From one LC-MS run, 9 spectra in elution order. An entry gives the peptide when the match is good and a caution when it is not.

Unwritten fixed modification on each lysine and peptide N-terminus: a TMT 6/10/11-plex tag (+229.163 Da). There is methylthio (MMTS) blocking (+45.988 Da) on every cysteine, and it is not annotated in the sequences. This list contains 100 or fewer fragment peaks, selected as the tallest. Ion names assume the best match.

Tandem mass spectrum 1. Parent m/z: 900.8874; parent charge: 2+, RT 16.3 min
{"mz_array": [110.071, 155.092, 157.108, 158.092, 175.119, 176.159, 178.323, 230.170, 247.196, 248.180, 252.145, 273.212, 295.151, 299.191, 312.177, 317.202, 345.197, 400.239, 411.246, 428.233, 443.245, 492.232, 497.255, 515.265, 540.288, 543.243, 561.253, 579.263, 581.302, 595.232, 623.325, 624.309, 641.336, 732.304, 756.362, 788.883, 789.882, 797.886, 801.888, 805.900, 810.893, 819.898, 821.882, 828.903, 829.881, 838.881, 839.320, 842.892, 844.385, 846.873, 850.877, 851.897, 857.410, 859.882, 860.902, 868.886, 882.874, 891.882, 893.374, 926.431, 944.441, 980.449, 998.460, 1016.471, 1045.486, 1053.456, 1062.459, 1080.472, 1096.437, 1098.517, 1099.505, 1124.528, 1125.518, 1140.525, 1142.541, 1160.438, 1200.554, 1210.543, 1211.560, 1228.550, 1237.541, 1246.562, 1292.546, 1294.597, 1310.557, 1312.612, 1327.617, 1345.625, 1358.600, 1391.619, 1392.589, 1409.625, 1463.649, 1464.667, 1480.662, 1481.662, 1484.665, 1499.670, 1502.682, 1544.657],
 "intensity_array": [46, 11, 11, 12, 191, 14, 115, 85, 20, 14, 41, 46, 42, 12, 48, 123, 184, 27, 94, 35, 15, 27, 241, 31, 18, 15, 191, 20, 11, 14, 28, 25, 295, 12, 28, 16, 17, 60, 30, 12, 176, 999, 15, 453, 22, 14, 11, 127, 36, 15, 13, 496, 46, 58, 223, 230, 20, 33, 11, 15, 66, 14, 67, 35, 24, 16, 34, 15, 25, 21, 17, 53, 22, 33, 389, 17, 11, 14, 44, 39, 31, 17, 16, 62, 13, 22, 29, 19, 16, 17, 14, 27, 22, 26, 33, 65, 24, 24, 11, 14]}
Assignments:
immonium H: 110.071
y1-H2O: 157.108
y1-NH3: 158.092
y1: 175.119
tag ion: 230.170
y2-NH3: 295.151
y2: 312.177
a1: 317.202
b1: 345.197
y3: 411.246
b2-CH4SO: 428.233
b2: 492.232
y4: 540.288
b3-H3PO4: 561.253
b3-CH4SO: 595.232
y5-H2O: 623.325
y5-NH3: 624.309
y5: 641.336
y6: 756.362
b5-H2O: 839.320
p-H3PO4^2+: 851.897
y7: 857.410
p-CH4SO^2+: 868.886
p-H2O^2+: 891.882
y8-H2O: 926.431
y8: 944.441
y9: 1045.486
b8-H3PO4: 1062.459
b8-CH4SO: 1096.437
y10-H2O: 1124.528
y10-NH3: 1125.518
y10: 1142.541
b8: 1160.438
y11-H3PO4: 1211.560
b10-H3PO4: 1292.546
y12-H3PO4: 1358.600
b11-H3PO4: 1391.619
Proposed peptides:
#1 DM[+15.9949]S[+79.9663]PTSTDTEVHR, near certain, 99%

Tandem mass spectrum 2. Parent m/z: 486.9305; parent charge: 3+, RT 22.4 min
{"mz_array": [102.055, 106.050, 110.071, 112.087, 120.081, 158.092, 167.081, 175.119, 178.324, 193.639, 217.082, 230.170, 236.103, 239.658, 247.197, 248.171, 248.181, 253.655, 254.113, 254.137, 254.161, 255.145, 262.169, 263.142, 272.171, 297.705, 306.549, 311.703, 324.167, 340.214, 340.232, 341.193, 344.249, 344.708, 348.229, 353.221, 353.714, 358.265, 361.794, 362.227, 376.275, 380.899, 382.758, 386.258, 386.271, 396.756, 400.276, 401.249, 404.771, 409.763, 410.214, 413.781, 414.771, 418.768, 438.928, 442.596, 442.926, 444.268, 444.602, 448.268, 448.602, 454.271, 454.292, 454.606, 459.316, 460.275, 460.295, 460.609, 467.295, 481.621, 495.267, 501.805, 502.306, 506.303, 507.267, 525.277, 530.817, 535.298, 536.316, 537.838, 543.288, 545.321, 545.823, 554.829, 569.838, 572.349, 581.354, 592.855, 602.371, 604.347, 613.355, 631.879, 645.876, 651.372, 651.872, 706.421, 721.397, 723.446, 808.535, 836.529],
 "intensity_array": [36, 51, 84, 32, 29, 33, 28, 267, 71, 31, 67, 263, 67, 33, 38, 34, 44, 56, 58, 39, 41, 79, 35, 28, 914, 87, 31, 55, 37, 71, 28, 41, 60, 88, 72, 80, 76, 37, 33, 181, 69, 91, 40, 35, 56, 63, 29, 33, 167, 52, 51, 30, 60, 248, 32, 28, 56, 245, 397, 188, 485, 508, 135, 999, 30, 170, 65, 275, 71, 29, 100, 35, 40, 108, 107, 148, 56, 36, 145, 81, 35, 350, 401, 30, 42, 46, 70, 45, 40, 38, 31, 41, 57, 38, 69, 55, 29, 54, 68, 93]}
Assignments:
immonium H: 110.071
immonium R-NH3: 112.087
y1-NH3: 158.092
y1: 175.119
b1^2+: 193.639
tag ion: 230.170
b2-NH3^2+: 253.655
y2-H2O: 254.161
y2-NH3: 255.145
b2^2+: 262.169
y5-H3PO4^2+: 263.142
y2: 272.171
b3^2+: 311.703
y3-H3PO4: 341.193
b4-H2O^2+: 353.221
b4-NH3^2+: 353.714
b4^2+: 362.227
b1: 386.271
b5-H2O^2+: 409.763
b5^2+: 418.768
p-H3PO4^3+: 454.271
b6^2+: 467.295
b7-H2O^2+: 501.805
b7-H2O^2+ iso1: 502.306
b2-NH3: 506.303
y5-H3PO4: 525.277
b8-H3PO4^2+: 545.321
b8-H3PO4^2+ iso1: 545.823
b4-NH3: 706.421
b4: 723.446
a5: 808.535
b5: 836.529
Proposed peptides:
#1 RHVTLPSS[+79.9663]PR, near certain, 98%

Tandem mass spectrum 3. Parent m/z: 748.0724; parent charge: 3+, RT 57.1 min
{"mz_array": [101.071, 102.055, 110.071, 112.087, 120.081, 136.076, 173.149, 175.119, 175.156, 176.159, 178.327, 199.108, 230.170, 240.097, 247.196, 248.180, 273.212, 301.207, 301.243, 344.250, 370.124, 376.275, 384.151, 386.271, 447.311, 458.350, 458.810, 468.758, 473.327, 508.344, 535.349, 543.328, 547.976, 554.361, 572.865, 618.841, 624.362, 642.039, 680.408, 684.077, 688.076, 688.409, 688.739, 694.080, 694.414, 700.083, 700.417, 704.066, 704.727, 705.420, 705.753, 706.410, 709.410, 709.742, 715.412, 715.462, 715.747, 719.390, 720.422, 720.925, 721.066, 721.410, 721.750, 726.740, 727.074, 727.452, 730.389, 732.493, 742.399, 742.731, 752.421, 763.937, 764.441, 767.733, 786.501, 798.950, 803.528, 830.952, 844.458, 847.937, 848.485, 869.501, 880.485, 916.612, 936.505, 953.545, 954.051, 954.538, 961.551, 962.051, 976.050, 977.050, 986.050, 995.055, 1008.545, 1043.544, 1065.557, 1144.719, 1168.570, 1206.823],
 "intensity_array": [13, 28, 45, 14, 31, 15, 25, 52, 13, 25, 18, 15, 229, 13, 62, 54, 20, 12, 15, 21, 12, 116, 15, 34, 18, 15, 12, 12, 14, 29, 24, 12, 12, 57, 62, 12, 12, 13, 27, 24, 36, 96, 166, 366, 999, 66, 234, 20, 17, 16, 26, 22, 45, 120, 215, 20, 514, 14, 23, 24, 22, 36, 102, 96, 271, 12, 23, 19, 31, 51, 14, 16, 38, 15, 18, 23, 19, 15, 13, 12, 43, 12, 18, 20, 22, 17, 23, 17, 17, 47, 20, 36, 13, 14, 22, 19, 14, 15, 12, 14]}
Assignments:
immonium E: 102.055
immonium R-NH3: 112.087
y1: 175.119
tag ion: 230.170
b1: 386.271
y6^2+: 458.810
y7^2+: 508.344
b3-H2O: 554.361
y8^2+: 572.865
p-H3PO4^3+: 715.412
y4-NH3: 715.462
p-H3PO4^3+ iso1: 715.747
y11-CH4SO^2+: 720.422
y11-CH4SO^2+ iso1: 720.925
p-CH4SO^3+: 726.740
y4: 732.493
p-NH3^3+: 742.399
p-NH3^3+ iso1: 742.731
y11^2+: 752.421
y5-NH3: 786.501
y5: 803.528
y6: 916.612
y8: 1144.719
Proposed peptides:
#1 RVSS[+79.9663]PM[+15.9949]DEVLASLKR, toss-up, 55%
#2 RVS[+79.9663]SPM[+15.9949]DEVLASLKR, long shot, 35%
The fragments leave the site open.

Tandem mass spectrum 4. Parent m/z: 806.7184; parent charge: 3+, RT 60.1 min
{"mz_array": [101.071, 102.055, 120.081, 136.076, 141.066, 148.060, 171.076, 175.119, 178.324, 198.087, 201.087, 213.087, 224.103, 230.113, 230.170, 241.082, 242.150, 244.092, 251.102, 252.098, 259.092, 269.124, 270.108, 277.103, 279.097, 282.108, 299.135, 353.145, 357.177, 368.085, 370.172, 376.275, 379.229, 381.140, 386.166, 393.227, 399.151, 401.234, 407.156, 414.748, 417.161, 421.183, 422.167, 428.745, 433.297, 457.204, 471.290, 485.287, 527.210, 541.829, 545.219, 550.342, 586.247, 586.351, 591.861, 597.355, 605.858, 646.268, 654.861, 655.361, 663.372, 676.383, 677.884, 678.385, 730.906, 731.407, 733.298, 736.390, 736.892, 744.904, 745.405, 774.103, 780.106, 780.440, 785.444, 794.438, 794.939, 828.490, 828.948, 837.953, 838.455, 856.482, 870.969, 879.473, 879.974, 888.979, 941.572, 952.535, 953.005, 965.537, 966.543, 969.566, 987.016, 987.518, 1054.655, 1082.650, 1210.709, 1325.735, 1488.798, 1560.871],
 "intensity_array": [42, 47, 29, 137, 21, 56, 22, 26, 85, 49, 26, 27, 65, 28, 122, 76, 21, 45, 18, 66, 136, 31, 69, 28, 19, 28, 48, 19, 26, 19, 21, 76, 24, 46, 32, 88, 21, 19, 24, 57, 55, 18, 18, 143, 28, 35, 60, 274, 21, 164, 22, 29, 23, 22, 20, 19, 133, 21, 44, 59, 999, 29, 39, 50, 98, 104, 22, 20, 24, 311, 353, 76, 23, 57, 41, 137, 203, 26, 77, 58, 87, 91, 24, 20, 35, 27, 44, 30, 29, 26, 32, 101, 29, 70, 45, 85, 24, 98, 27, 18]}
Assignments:
immonium Q: 101.071
immonium E: 102.055
immonium Y: 136.076
y1: 148.060
internal AE: 201.087
internal TQ: 230.113
tag ion: 230.170
internal LQ: 242.150
internal QD: 244.092
internal DY-CO: 251.102
y2-H2O: 259.092
y2: 277.103
internal DY: 279.097
internal LQD: 357.177
b5^2+: 393.227
internal QDY: 407.156
y4-H2O: 417.161
b6^2+: 428.745
b7^2+: 485.287
b8^2+: 541.829
y5-H2O: 545.219
b3: 586.351
b9^2+: 605.858
y6-H2O: 646.268
b10-NH3^2+: 654.861
b10-NH3^2+ iso1: 655.361
b10^2+: 663.372
y7-H3PO4: 733.298
b11-NH3^2+: 736.390
b11-NH3^2+ iso1: 736.892
b11^2+: 744.904
b11^2+ iso1: 745.405
b5: 785.444
b12^2+: 794.438
b12^2+ iso1: 794.939
a6: 828.490
b13-H3PO4^2+: 828.948
b6: 856.482
b14-H3PO4^2+: 879.473
b14-H3PO4^2+ iso1: 879.974
a7: 941.572
b7-NH3: 952.535
b7: 969.566
b16-H3PO4^2+: 987.016
a8: 1054.655
b8: 1082.650
b9: 1210.709
b10: 1325.735
b11: 1488.798
Proposed peptides:
#1 RAEAQALLQDYVS[+79.9663]TQSAEE, toss-up, 45%
#2 RAEAQALLQDYVST[+79.9663]QSAEE, long shot, 30%
#3 RAEAQALLQDYVSTQS[+79.9663]AEE, long shot, 20%
The fragments leave the site open.

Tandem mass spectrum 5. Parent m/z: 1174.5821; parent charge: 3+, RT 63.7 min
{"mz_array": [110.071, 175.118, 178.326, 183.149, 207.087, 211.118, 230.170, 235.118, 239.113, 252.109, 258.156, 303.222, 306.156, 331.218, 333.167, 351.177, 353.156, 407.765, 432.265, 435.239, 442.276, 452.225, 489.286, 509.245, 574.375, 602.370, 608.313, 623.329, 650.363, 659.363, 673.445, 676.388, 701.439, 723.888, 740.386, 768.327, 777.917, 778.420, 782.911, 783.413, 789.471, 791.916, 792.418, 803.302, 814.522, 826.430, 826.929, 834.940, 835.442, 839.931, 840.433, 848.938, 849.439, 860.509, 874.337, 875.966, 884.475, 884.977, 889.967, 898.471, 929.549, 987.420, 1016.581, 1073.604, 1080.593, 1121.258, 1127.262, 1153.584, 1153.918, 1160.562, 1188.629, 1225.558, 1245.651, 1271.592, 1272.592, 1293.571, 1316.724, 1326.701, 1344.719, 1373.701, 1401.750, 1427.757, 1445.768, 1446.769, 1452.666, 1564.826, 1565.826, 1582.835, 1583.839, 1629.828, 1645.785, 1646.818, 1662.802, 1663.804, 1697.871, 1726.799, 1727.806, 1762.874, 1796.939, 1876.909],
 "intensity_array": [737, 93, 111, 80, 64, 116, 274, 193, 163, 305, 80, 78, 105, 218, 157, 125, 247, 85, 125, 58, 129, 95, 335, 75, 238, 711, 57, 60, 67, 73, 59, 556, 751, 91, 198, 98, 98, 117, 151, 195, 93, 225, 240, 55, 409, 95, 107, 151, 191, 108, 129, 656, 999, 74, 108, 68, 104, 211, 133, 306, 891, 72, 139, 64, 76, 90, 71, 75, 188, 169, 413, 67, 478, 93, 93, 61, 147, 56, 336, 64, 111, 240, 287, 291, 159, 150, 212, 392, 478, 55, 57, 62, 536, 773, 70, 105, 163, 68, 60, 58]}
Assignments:
immonium H: 110.071
y1: 175.118
internal TH-CO: 211.118
tag ion: 230.170
internal PH: 235.118
internal TH: 239.113
internal HN: 252.109
y2-CH4SO: 258.156
a1: 303.222
internal PHA: 306.156
b1: 331.218
internal HNV: 351.177
internal THN: 353.156
b2: 432.265
y3: 435.239
y4-CH4SO: 442.276
internal VTHN: 452.225
b3: 489.286
a4: 574.375
b4: 602.370
a5: 673.445
y6-CH4SO: 676.388
b5: 701.439
y6: 740.386
b14-H2O^2+: 782.911
b14-H2O^2+ iso1: 783.413
y7-CH4SO: 789.471
b14^2+: 791.916
b14^2+ iso1: 792.418
internal PIY[+79.9663]EGY: 803.302
b6: 814.522
b15-H2O^2+: 839.931
b15-H2O^2+ iso1: 840.433
b15^2+: 848.938
b15^2+ iso1: 849.439
y8-CH4SO: 860.509
b16-NH3^2+: 889.967
b16^2+: 898.471
b7: 929.549
b8: 1016.581
b9: 1073.604
y10-CH4SO: 1080.593
b10: 1188.629
b11: 1245.651
a12: 1316.724
b12-H2O: 1326.701
b12: 1344.719
b13-H2O: 1427.757
b13: 1445.768
b13 iso1: 1446.769
y12-CH4SO: 1452.666
b14-H2O: 1564.826
b14-H2O iso1: 1565.826
b14: 1582.835
b14 iso1: 1583.839
y14-CH4SO: 1662.802
y14-CH4SO iso1: 1663.804
y14: 1726.799
y14 iso1: 1727.806
Proposed peptides:
#1 TTGIVLDSGDGVTHNVPIY[+79.9663]EGYALPHAIM[+15.9949]R, toss-up, 55%
#2 TTGIVLDSGDGVTHNVPIYEGY[+79.9663]ALPHAIM[+15.9949]R, toss-up, 45%
The fragments leave the site open.

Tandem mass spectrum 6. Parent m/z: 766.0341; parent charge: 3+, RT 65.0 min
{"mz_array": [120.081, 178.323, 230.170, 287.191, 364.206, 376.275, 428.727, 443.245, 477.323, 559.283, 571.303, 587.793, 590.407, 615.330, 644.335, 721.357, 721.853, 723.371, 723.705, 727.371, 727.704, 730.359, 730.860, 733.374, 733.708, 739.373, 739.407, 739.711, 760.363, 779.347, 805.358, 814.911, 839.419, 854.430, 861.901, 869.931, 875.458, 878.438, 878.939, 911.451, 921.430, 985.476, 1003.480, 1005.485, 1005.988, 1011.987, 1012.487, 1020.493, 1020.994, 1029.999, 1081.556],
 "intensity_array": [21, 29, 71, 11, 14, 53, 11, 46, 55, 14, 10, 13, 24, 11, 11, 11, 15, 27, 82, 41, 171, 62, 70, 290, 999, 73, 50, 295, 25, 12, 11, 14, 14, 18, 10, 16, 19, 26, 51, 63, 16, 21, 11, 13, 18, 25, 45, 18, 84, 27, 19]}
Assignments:
immonium F: 120.081
tag ion: 230.170
b1: 287.191
b5-H3PO4^2+: 364.206
y1: 376.275
b6-H3PO4^2+: 428.727
b3-H3PO4: 443.245
y2: 477.323
b8-H3PO4^2+: 559.283
b4-H3PO4: 571.303
b9-H3PO4^2+: 587.793
y3: 590.407
b10-H3PO4^2+: 644.335
b12-H3PO4^2+: 730.359
b12-H3PO4^2+ iso1: 730.860
p-H3PO4^3+: 733.374
y4: 739.407
p-NH3^3+: 760.363
b12^2+: 779.347
y5: 854.430
y13-NH3^2+: 869.931
y13^2+: 878.438
y13^2+ iso1: 878.939
y6: 911.451
y8: 1081.556
Proposed peptides:
#1 GSS[+79.9663]QREFNGLGDCLTK, likely, 65%
#2 GS[+79.9663]SQREFNGLGDCLTK, long shot, 35%
The fragments leave the site open.

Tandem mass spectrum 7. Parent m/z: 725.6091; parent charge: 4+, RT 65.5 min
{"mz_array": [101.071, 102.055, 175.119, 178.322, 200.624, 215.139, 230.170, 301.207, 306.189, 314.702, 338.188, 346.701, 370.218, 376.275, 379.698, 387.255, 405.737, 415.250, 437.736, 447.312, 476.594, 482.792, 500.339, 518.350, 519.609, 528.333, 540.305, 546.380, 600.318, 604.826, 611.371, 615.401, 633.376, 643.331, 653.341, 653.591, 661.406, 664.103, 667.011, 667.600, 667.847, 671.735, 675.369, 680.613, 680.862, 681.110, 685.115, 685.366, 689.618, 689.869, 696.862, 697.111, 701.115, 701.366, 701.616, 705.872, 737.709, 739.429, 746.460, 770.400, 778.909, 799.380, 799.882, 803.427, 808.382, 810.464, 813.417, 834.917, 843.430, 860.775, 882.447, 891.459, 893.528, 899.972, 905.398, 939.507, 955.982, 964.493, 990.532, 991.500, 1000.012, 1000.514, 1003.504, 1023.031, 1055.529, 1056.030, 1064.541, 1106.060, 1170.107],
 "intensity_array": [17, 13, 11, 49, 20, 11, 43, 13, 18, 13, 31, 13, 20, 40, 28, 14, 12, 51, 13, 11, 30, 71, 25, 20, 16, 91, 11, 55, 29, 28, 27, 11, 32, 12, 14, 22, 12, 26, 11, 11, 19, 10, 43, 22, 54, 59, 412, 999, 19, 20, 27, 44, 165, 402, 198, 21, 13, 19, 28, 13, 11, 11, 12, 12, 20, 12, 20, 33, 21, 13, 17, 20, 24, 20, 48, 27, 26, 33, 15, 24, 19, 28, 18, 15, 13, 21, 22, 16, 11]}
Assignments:
immonium Q: 101.071
immonium E: 102.055
y1: 175.119
y3-H3PO4^2+: 200.624
tag ion: 230.170
b1: 301.207
y6-H3PO4^2+: 379.698
a2: 387.255
b2: 415.250
a3: 500.339
b3: 528.333
b4-CH4SO: 611.371
b4: 675.369
p-H3PO4^4+: 701.115
p-H3PO4^4+ iso1: 701.366
p-H3PO4^4+ iso2: 701.616
b5-CH4SO: 739.429
y13-H3PO4^2+: 778.909
b5: 803.427
b6-CH4SO: 810.464
y14-H3PO4^2+: 843.430
y15-H3PO4^2+: 899.972
b7-CH4SO: 939.507
y16-H3PO4^2+: 964.493
y17-H3PO4^2+: 1000.012
y8-H3PO4: 1000.514
b7: 1003.504
Proposed peptides:
#1 ANLM[+15.9949]QAEIEELRASLEQTERS[+79.9663]R, likely, 75%
#2 ANLM[+15.9949]QAEIEELRASLEQT[+79.9663]ERSR, long shot, 20%
The fragments leave the site open.

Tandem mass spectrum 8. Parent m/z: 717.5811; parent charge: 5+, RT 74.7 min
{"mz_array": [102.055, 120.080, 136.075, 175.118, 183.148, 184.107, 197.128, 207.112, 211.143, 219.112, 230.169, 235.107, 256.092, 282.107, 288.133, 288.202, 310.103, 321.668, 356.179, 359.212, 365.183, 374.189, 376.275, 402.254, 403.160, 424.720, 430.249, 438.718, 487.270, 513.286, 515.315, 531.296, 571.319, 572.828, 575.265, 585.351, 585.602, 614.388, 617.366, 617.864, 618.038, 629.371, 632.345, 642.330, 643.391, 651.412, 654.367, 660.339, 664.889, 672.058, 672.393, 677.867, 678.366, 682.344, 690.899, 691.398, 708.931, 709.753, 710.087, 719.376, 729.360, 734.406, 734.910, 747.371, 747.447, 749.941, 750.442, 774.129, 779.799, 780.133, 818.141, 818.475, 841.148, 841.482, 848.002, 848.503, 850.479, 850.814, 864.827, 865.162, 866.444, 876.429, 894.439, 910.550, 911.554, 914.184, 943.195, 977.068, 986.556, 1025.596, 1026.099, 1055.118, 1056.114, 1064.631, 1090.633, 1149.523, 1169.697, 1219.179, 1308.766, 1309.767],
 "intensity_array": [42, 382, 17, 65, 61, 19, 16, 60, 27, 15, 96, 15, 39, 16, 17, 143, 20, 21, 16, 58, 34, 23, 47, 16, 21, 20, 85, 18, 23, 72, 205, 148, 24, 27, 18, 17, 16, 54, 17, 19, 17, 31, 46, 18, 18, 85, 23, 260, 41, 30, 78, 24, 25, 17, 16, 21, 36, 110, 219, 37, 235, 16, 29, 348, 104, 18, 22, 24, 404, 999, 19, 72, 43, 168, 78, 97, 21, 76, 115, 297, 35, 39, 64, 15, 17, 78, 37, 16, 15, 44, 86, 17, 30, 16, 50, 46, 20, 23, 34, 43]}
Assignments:
immonium E: 102.055
immonium F: 120.080
immonium Y: 136.075
y1: 175.118
internal PI-CO: 183.148
internal PV: 197.128
internal SF-CO: 207.112
internal PI: 211.143
internal FA: 219.112
tag ion: 230.169
internal SF: 235.107
y2: 288.202
b1: 359.212
a2: 402.254
b2: 430.249
b3-H2O: 513.286
y7^2+: 515.315
b3: 531.296
y5: 571.319
y8^2+: 572.828
y9^2+: 629.371
a4: 632.345
b4-H2O: 642.330
internal PILYR: 643.391
b4: 660.339
y10^2+: 664.889
y16^3+: 672.058
y17^3+: 709.753
y17^3+ iso1: 710.087
a5: 719.376
b5-H2O: 729.360
b5: 747.371
y18^3+: 747.447
y12^2+: 749.941
y12^2+ iso1: 750.442
y19^3+: 779.799
y19^3+ iso1: 780.133
y20^3+: 818.141
y14^2+: 848.002
y14^2+ iso1: 848.503
a6: 866.444
b6-H2O: 876.429
b6: 894.439
y6-NH3: 911.554
y17-H2O^2+: 1055.118
b9-H3PO4: 1149.523
Proposed peptides:
#1 EATESFAS[+79.9663]DPILYRPVAVALDTKGPEIR, likely, 75%
#2 EATESFASDPILY[+79.9663]RPVAVALDTKGPEIR, long shot, 20%
The fragments leave the site open.

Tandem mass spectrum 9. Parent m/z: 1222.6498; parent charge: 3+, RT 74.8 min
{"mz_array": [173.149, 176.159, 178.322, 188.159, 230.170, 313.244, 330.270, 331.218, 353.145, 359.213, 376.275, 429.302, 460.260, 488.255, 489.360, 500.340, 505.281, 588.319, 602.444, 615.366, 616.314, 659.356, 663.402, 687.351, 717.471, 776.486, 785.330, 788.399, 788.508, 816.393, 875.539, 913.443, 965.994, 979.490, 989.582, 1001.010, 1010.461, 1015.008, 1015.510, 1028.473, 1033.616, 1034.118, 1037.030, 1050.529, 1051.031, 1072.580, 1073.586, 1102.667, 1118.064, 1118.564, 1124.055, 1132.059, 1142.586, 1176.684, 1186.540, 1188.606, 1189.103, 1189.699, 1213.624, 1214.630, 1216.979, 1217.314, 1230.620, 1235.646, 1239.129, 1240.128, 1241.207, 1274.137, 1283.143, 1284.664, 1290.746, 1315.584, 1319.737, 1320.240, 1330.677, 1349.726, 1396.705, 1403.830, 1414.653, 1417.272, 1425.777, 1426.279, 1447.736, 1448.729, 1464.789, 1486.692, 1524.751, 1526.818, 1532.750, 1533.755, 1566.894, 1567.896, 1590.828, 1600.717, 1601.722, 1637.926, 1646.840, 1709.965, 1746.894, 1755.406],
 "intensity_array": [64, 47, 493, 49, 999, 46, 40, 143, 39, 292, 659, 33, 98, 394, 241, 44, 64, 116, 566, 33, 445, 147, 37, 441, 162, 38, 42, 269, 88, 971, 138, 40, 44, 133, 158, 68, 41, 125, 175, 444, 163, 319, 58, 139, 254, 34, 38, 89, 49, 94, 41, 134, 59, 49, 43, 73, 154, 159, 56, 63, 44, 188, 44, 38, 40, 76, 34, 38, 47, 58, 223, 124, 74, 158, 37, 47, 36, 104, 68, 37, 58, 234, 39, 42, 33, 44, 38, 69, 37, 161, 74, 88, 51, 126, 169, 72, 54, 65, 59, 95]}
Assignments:
tag ion: 230.170
a1: 331.218
b1: 359.213
y1: 376.275
internal KA: 429.302
a2: 460.260
b2: 488.255
y2: 489.360
internal KAA: 500.340
a3: 588.319
y3: 602.444
internal ADKA: 615.366
b3: 616.314
a4: 659.356
internal KAAY: 663.402
b4: 687.351
y4: 717.471
a5: 788.399
y5: 788.508
b5: 816.393
y6: 875.539
b6: 913.443
b14^2+: 979.490
y7: 989.582
b7-H2O: 1010.461
b15^2+: 1015.008
b15^2+ iso1: 1015.510
b7: 1028.473
y15^2+: 1033.616
y15^2+ iso1: 1034.118
b16^2+: 1050.529
b16^2+ iso1: 1051.031
y8: 1102.667
b17^2+: 1132.059
b9: 1186.540
b18^2+: 1188.606
b18^2+ iso1: 1189.103
y9: 1189.699
p-NH3^3+: 1216.979
b19-NH3^2+: 1230.620
b19^2+: 1239.129
b20-NH3^2+: 1274.137
y10: 1290.746
b10: 1315.584
y21^2+: 1319.737
y21^2+ iso1: 1320.240
b21-NH3^2+: 1330.677
y11: 1403.830
b11: 1414.653
y23-NH3^2+: 1417.272
y23^2+: 1425.777
b25^2+: 1532.750
y12: 1566.894
y12 iso1: 1567.896
b13: 1600.717
b13 iso1: 1601.722
y13: 1637.926
Proposed peptides:
#1 EEQAEPDGTEVADKAAYLTSLNSADLLK, near certain, 99%

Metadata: Taxon: Mus musculus. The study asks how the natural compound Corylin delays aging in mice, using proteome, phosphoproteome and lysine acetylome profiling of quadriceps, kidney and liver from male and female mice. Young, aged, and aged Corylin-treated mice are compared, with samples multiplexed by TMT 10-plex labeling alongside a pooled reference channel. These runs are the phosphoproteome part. The sample: strain: C57BL/6J; material: quadriceps muscle; extract: TiO2 phosphopeptide enrichment (acetyl-lysine flow-through); sex: female; mixed groups: young, aged, aged + Corylin, pooled reference. The digestion used trypsin. The instrument used was Orbitrap Fusion Lumos.